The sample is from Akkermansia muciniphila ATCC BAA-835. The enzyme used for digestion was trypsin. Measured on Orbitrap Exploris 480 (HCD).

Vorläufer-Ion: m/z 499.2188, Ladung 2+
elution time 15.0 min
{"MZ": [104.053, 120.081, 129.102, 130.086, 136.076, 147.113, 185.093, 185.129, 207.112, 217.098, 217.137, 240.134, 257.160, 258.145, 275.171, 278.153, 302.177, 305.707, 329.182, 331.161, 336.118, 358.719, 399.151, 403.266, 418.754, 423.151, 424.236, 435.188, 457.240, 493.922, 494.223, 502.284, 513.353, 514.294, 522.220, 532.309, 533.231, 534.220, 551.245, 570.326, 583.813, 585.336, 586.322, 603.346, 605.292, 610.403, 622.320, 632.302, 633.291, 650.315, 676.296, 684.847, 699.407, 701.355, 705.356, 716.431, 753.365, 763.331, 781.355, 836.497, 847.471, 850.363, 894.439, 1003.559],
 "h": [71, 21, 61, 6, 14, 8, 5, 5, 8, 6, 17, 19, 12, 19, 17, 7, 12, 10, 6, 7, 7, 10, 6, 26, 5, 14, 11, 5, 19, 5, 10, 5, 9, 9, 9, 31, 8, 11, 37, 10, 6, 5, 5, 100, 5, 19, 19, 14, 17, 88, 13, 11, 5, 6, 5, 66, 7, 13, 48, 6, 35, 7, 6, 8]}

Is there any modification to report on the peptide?
No, nothing to report.

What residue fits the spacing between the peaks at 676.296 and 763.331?
Observed 87.035, residue mass 87.032, matched to serine (S).

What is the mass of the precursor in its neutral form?
It is 996.423 Da, since (m/z − 1.00728) × 2 gives that value.

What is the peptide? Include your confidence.
FSSPDADMK
Confidence: secure, 99%

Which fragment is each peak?
104.053	imm. M
120.081	imm. F
129.102	y_1-H2O
130.086	y_1-NH3
147.113	y_1
207.112	a_2
217.098	b_2-H2O
278.153	y_2
534.220	b_5
676.296	y_6
763.331	y_7
850.363	y_8
Looks chimeric with: KSDYGVMLAEKQK, 3+, precursor 499.60. Ions: y_2 275.171, b_3 331.161, y_3 403.266, b_4 494.223, y_4 532.309, b_5 551.245, y_5 603.346, b_6 650.315, y_6 716.431, b_7 781.355, y_7 847.471, b_8 894.439, y_9 1003.559